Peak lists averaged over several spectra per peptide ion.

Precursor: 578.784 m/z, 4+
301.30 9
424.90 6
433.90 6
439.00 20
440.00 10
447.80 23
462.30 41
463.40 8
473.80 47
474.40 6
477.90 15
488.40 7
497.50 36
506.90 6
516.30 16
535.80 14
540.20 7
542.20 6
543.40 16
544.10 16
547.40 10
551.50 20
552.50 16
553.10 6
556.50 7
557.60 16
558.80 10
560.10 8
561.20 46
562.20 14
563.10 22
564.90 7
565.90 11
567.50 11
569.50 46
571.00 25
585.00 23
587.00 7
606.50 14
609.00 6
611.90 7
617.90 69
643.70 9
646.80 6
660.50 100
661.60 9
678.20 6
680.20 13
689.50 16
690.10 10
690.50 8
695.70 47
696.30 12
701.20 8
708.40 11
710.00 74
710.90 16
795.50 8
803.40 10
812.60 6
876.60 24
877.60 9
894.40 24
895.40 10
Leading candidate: DIRPPESVVM[Oxidation]AM[Oxidation]HQQVSAER (0.99)
Chemical formula: C95H158N30O33S2
Monoisotopic mass: 2311.1049 Da
Intensity explained: 58%
Cleavages seen: 11 of 19
From protein: Uncharacterized protein C16G5.07c (SPBC16G5.07c, O60121)
Residues: 194-213
Order taken from the database: D1-I2, R3-E6, H13-Q14, S17-R20
Ion assignments: b8(2+) 447.80; y4 462.30; y4+i 463.40; y12(3+) 473.80; y8(2+) 477.90; b9(2+) 497.50; y5 561.20; y5+i 562.20; b10(2+) 571.00; y10(2+) 587.00; b11(2+) 606.50; b16(3+) 617.90; y11(2+) 660.50; y6 689.50; y18(3+) 695.70; b6 708.40; y12(2+) 710.00; b7 795.50; b14(2+) 812.60; b15(2+) or b8-H2O 876.60; b8 894.40; b8+i 895.40

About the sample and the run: The sample was sourced from Schizosaccharomyces pombe. Acquired with CID fragmentation. MS2 resolution: low (0.5 m/z tolerance).